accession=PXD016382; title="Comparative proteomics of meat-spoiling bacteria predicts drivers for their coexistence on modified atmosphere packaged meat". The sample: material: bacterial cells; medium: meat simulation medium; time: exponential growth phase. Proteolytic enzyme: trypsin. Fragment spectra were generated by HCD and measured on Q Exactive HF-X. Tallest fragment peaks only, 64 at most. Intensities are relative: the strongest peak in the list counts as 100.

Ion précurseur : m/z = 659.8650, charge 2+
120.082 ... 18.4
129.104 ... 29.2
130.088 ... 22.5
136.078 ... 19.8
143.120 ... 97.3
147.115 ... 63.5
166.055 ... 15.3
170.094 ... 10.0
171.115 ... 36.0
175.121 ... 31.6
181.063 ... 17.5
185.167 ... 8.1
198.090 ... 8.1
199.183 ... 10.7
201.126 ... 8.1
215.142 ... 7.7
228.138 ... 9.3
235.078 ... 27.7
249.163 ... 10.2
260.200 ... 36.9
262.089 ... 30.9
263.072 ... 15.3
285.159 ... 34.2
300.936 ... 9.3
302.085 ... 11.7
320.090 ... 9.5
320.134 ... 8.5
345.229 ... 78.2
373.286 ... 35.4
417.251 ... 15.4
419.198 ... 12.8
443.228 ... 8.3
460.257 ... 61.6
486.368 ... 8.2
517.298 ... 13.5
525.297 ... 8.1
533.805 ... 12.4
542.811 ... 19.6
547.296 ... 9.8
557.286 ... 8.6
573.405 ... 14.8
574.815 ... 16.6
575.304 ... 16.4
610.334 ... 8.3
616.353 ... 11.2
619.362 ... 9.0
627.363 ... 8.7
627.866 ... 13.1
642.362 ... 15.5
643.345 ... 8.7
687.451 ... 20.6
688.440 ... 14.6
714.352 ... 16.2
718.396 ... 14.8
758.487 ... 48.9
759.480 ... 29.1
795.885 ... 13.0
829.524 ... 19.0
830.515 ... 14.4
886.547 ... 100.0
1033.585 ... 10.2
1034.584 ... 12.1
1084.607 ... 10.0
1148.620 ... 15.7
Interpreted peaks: y1-H2O+ 129.104 | y1-NH3+ 130.088 | a2+ 143.120 | y1+ 147.115 | b2+ 171.115 | y2+ 260.200 | y3+ 373.286 | y4+ 486.368 | y10++ 517.298 | y11-CH4SO++ 542.811 | y5+ 573.405 | y11++ 574.815 | p-CH4SO++ 627.866 | y6+ 687.451 | y7+ 758.487 | y8+ 829.524 | y9+ 886.547 | y10+ 1033.585 | y10+ isotope 1034.584 | y11-CH4SO+ 1084.607 | y11+ 1148.620
Peptide candidates:
1. GIN(+0.98)M(+15.99)GAANSILIK: 98%
Modified residues: deamidation on N3 and oxidation on M4; Measured neutral mass: 1317.715 Da